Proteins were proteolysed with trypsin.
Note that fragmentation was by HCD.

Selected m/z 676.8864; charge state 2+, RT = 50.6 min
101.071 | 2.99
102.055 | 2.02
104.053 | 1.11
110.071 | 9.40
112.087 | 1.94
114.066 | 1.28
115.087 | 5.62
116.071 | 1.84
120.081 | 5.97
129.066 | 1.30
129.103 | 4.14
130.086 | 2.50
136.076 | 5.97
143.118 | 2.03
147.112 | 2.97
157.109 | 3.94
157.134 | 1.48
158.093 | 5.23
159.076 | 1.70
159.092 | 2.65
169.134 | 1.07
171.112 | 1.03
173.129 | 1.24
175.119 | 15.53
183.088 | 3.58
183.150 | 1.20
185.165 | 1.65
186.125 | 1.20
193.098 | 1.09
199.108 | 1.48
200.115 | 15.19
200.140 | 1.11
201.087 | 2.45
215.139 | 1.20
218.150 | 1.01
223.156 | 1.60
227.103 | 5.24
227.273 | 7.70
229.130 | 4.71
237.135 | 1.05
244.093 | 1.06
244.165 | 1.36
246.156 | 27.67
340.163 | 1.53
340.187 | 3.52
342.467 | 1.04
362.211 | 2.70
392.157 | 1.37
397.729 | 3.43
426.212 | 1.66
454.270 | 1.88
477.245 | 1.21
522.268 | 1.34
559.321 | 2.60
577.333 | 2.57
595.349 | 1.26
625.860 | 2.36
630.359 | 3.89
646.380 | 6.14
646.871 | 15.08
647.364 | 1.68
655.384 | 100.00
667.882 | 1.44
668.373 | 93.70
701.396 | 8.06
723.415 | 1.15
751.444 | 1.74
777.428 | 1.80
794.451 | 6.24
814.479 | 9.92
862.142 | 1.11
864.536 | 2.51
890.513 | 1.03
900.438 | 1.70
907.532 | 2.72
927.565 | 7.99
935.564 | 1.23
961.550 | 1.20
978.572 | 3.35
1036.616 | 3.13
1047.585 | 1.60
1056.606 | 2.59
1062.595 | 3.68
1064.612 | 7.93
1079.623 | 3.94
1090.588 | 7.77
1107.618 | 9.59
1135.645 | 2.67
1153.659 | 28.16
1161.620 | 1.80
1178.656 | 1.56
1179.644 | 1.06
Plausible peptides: {"(carb)-RPEIIAAIAEAR": "moderate"}
Precursor neutral mass: 1351.758 Da
Fragment assignments: 102.055 is imm. E, 112.087 is imm. R-17, 157.109 is y1-18, 158.093 is y1-17, 175.119 is y1, 199.108 is int(PE-28), 200.115 is b1, 201.087 is int(AE), 227.103 is int(PE), 229.130 is y2-17, 246.156 is y2, 340.187 is int(PEI), 362.211 is b6(2+), 397.729 is b7(2+), 426.212 is b3, 454.270 is b8(2+), 522.268 is b4-17, 559.321 is y5, 577.333 is y11(2+), 595.349 is int(PEIIAA), 630.359 is y6, 667.882 is prec-18(2+), 668.373 is prec-17(2+), 701.396 is y7, 723.415 is b6, 777.428 is b7-17, 794.451 is b7, 814.479 is y8, 890.513 is b8-17, 907.532 is b8, 927.565 is y9, 961.550 is b9-17, 978.572 is b9, 1056.606 is y10, 1079.623 is a10, 1090.588 is b10-17, 1107.618 is b10, 1135.645 is y11-18, 1153.659 is y11, 1161.620 is b11-17, 1178.656 is b11